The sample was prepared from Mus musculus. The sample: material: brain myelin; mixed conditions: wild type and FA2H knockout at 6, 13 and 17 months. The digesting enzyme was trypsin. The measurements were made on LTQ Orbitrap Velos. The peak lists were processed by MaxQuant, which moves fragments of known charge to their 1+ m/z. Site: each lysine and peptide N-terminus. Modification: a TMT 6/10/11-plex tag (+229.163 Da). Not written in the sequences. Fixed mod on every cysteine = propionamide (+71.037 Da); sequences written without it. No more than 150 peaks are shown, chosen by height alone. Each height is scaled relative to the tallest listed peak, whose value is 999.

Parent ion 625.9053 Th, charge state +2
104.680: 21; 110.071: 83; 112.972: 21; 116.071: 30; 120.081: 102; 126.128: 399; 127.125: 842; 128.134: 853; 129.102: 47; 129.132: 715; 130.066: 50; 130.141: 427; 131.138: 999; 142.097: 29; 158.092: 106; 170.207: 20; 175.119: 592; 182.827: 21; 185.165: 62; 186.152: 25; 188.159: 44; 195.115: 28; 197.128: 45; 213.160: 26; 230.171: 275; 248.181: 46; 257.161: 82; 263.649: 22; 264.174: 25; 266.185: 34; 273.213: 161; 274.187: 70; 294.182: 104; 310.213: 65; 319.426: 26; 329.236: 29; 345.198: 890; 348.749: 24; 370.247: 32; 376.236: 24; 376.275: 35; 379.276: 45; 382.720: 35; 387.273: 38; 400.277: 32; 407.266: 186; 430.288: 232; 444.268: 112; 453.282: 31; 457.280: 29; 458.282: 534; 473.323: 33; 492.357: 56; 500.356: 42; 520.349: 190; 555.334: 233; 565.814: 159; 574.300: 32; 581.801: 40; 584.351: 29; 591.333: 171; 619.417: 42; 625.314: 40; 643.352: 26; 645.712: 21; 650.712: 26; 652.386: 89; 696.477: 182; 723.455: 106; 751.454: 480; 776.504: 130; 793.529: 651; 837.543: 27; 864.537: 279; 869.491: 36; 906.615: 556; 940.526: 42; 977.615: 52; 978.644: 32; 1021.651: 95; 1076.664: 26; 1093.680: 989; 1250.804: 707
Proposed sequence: DLPPVLLVR (confident)
Mods: only the fixed ones | Chemical formula: C56[13C]4H104N13[15N]O14 | Precursor error: -0.0 ppm | Bond coverage: 8 of 8
Interpreted peaks: 126.13 reporter ion, 127.13 reporter ion, 128.13 reporter ion, 129.13 reporter ion, 130.14 reporter ion, 131.14 reporter ion, 158.09 y1-NH3+, 175.12 y1+, 185.17 int VL-CO, 197.13 int PV, 213.16 int VL, 230.17 tag ion, 257.16 y2-NH3+, 274.19 y2+, 294.18 int PPV, 310.21 int PVL, 345.20 b1+, 370.25 y3-NH3+, 387.27 y3+, 407.27 int LPPV, 430.29 a2+, 458.28 b2+, 500.36 y4+, 520.35 int PPVLL, 555.33 b3+, 619.42 int PPVLLV, 652.39 b4+, 696.48 y6+, 751.45 b5+, 776.50 y7-NH3+, 793.53 y7+, 864.54 b6+, 906.62 y8+, 977.62 b7+, 1250.80 precursor+